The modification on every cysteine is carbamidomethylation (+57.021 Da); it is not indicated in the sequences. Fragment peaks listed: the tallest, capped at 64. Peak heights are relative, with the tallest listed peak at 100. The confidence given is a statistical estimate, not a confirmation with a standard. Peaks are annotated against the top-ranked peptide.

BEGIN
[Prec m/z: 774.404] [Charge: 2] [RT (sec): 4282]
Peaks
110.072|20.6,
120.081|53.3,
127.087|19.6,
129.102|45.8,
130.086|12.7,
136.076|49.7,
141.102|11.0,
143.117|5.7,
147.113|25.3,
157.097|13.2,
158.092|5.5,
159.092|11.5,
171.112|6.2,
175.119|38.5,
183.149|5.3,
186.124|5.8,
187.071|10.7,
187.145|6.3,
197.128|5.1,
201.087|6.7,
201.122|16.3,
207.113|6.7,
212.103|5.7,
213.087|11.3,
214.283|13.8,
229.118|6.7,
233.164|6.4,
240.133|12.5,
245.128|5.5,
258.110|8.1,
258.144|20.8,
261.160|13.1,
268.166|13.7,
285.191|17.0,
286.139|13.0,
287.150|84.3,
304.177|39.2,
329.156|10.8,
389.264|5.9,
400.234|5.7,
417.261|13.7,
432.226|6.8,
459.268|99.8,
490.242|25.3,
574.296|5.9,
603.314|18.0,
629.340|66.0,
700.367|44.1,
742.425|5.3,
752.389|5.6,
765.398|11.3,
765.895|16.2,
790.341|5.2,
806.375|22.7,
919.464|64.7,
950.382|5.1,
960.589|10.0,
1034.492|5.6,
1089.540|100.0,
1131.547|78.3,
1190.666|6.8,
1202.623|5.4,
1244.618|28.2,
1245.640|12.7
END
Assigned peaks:
175.119	y1 +R
459.268	y4 +ING
574.296	y5 +D
806.375	y7 +TM
919.464	y8 +I
1034.492	y9 +D
1131.547	y10 +P
304.177	b2 +FR
417.261	b3 +I
629.340	b5 +PD
742.425	b6 +I
1089.540	b9 +TMD
1202.623	b10 +I
158.092	y1-NH3
329.156	y3-NH3
287.150	b2-NH3
400.234	b3-NH3
389.264	a3
765.398	precursor-H2O++
765.895	precursor-NH3++
201.122	internal DI-CO
213.087	internal PD
229.118	internal DI
120.081	immonium F
Top hit: FRIPDITMDINGR
Match confidence: 99%
Chemical formula: C67H110N20O20S; Monoisotopic mass: 1546.7926 Da; Intensity explained: 58%; Stretches of unproven order: F1-R2, T7-M8, N11-G12

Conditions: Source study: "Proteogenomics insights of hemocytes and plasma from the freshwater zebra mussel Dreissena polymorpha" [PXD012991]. Derived from Dreissena polymorpha. The peptides come from proteins digested with trypsin. The mass spectrometer was Q Exactive.